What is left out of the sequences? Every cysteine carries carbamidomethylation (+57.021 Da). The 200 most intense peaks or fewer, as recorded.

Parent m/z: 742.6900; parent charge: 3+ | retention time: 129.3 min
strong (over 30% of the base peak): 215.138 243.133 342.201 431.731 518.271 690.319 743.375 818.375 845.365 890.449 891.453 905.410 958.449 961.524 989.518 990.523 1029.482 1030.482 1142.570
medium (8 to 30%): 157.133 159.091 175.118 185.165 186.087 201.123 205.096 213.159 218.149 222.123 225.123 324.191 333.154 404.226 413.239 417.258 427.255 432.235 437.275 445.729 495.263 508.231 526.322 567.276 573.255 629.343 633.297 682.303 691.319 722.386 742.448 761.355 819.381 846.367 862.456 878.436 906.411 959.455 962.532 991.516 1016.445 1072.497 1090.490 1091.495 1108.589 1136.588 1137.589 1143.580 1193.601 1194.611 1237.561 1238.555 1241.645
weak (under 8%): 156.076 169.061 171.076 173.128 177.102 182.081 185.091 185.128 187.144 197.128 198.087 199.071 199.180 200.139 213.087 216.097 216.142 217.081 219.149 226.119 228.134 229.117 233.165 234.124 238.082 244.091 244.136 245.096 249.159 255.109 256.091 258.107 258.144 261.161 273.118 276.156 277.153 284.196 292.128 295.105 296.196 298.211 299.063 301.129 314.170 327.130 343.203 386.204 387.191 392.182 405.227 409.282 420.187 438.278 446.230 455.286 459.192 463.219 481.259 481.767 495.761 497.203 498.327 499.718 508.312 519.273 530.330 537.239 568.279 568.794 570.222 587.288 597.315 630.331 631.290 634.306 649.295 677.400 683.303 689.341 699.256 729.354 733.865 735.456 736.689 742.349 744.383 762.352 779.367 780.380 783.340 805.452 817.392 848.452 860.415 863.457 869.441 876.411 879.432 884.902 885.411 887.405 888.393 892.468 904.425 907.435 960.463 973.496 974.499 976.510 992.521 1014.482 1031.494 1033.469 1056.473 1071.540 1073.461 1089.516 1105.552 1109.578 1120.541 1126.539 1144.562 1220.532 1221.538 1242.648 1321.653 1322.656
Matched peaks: 159.091 (imm W), 177.102 (internal FG-CO), 185.091 (internal PD-CO), 186.087 (internal GQ), 198.087 (internal QS-H2O), 200.139 (y2-H2O), 201.123 (y2-NH3), 205.096 (internal FG), 213.087 (internal PD), 216.097 (internal QS), 218.149 (y2), 233.165 (a2), 244.091 (internal AGN(+0.98)), 255.109 (internal GQS-H2O), 261.161 (b2), 273.118 (internal GQS), 301.129 (internal NW), 327.130 (internal PDN), 333.154 (internal FGQ), 404.226 (y3), 405.227 (y3 iso1), 417.258 (b3), 420.187 (internal FGQS), 445.729 (b7++), 446.230 (b7++ iso1), 495.263 (b8++), 495.761 (b8++ iso1), 508.231 (y10-H2O++), 518.271 (y4), 519.273 (y4 iso1), 537.239 (y11-NH3++), 568.794 (b9++), 629.343 (b5), 633.297 (y5), 634.306 (y5 iso1), 690.319 (y6), 691.319 (y6 iso1), 736.689 (parent-H2O+++), 761.355 (y7), 762.352 (y7 iso1), 818.375 (y8), 819.381 (y8 iso1), 862.456 (a7), 863.457 (a7 iso1), 887.405 (y9-H2O), 890.449 (b7), 891.453 (b7 iso1), 905.410 (y9), 906.411 (y9 iso1), 961.524 (a8), 962.532 (a8 iso1), 989.518 (b8), 990.523 (b8 iso1), 1016.445 (y10-NH3), 1033.469 (y10), 1073.461 (y11-NH3), 1090.490 (y11), 1091.495 (y11 iso1), 1108.589 (a9), 1136.588 (b9), 1137.589 (b9 iso1), 1193.601 (b10), 1194.611 (b10 iso1), 1220.532 (y12-NH3), 1221.538 (y12-NH3 iso1), 1237.561 (y12), 1238.555 (y12 iso1)
What it could be:
1. IFRPDNFVFGQSGAGN(+0.98)NWAK [probable, 85%]
Precursor mass error: -7.7 ppm | Intensity explained: 47% | Cleavages seen: 15 of 19 | Measured neutral mass: 2225.048 Da | Residues whose order the peaks leave open: I1-F2, P4-D5, N6-F7, A19-K20

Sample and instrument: Organism of origin: Homo sapiens. Fragmentation mode: HCD.